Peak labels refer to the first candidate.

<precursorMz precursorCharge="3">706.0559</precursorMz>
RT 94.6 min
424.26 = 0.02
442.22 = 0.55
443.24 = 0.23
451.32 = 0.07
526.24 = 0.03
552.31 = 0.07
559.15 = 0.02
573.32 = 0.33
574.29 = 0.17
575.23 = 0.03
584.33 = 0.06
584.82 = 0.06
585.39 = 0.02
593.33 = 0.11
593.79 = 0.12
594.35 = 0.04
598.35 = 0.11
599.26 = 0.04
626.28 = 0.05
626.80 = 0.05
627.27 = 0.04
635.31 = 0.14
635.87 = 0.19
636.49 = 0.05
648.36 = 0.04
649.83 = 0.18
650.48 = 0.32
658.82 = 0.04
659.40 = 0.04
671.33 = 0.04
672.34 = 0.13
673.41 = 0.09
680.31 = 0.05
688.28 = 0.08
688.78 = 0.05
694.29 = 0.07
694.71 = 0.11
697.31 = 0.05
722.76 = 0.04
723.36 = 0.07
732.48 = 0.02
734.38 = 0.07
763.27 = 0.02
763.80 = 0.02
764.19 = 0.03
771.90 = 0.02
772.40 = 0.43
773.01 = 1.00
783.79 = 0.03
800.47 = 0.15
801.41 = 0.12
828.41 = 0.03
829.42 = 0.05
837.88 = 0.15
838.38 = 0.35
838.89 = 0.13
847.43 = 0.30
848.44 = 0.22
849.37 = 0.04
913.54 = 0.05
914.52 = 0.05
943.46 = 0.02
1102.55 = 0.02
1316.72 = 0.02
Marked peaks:
  442.22 y4
  443.24 y4 M+1
  573.32 y5
  574.29 y5 M+1
  593.33 b9-H2O++
  635.31 y12++
  649.83 b10-H2O++
  658.82 b10++
  672.34 y6
  734.38 b4
  772.40 b12++
  800.47 y7
  838.38 b13++
  847.43 b5
  913.54 y8
  1102.55 b8
  1316.72 b10
Sequence: (+304.21)-GWADLPGTTLQVMPLGR [almost certain, 99%]
PTMs: a TMTpro tag on the N-terminus; Bonds covered: 8 of 16; From protein: HigA protein (Antitoxin to HigB) (KY5_4548c, A0A291QDH5); Location: 188-204; Order not shown by the fragments: G1-D4, P6-T8, P14-R17

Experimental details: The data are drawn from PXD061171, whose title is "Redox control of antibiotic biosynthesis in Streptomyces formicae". Sample origin: Streptomyces formicae. Experimental condition: material: whole-cell biomass; medium: SFM agar; time: 5 days growth. Proteolytic enzyme: trypsin. Fragmentation was carried out by CID, with Orbitrap Eclipse as the instrument. Fragment m/z values are accurate only to about 0.5.